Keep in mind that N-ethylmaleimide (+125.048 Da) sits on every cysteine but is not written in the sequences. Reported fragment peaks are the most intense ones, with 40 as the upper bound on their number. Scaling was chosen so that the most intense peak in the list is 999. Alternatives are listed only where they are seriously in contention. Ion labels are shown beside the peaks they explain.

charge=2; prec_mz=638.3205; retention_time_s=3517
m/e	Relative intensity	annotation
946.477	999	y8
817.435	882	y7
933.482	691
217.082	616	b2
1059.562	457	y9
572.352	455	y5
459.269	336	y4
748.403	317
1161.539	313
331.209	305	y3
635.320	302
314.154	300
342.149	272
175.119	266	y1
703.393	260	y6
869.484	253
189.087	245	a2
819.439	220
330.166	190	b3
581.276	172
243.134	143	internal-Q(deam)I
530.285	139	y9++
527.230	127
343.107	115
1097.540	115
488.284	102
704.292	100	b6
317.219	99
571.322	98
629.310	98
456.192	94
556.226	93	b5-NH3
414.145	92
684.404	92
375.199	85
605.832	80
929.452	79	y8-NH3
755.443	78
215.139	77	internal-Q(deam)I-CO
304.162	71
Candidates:
1. SQ(deam)IENMIQGVR (prob. 0.95)
Mods: deamidation on Q2
Monoisotopic mass: 1274.6289 Da
Precursor error: -1.9 ppm
Intensity explained: 57%
Cleavages seen: 8 of 10
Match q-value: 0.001
Measured neutral mass: 1274.626 Da
Residues whose order the peaks leave open: S1-Q2, G9-V10

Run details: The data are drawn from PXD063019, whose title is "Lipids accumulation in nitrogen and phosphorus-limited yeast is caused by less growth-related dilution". The study's record names Yarrowia lipolytica and Rhodotorula toruloides. Recorded for this sample: strain: IFO0880; material: cells; method: label-free data-dependent acquisition, Orbitrap Fusion Lumos. Proteins were subjected to digestion with trypsin. The experiment used HCD for fragmentation.